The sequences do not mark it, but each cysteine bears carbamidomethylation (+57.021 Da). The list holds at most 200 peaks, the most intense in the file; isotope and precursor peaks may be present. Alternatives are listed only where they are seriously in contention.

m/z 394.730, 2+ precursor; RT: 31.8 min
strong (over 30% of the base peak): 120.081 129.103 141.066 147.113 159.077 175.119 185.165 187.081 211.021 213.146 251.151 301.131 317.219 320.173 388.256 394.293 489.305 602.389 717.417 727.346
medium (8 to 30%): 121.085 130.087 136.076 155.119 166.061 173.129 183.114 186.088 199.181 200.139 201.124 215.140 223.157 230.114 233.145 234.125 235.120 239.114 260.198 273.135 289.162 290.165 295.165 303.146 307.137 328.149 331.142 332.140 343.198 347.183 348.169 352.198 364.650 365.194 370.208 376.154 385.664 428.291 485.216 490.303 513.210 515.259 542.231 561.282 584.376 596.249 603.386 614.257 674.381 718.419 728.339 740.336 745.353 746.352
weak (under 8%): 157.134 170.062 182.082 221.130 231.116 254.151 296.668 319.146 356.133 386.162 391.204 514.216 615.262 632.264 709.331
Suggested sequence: ADLTAGLK - firm
Formula: C34H61N9O12
Calculated monoisotopic mass: 787.4440 Da
Share of listed intensity explained: 30%
Bonds covered: 7 of 7
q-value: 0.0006
Taxon: Brucella abortus
Observed mass: 787.445 Da
Order not shown by the fragments: none
Interpreted peaks:
129.103 → y1-H2O
130.087 → y1-NH3
147.113 → y1
159.077 → a2
230.114 → TAG internal
231.116 → TAG internal iso1
260.198 → y2
317.219 → y3
343.198 → LTAG internal
388.256 → y4
489.305 → y5
490.303 → y5 iso1
584.376 → y6-H2O
602.389 → y6
717.417 → y7
718.419 → y7 iso1

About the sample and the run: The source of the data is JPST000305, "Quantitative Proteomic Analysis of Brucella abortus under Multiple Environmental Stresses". Sample organism: Brucella abortus. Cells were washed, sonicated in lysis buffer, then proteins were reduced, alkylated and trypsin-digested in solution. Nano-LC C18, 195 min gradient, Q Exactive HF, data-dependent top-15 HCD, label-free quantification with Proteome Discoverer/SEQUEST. Sample conditions: strain: 104-M; material: cells. The sample was digested using trypsin.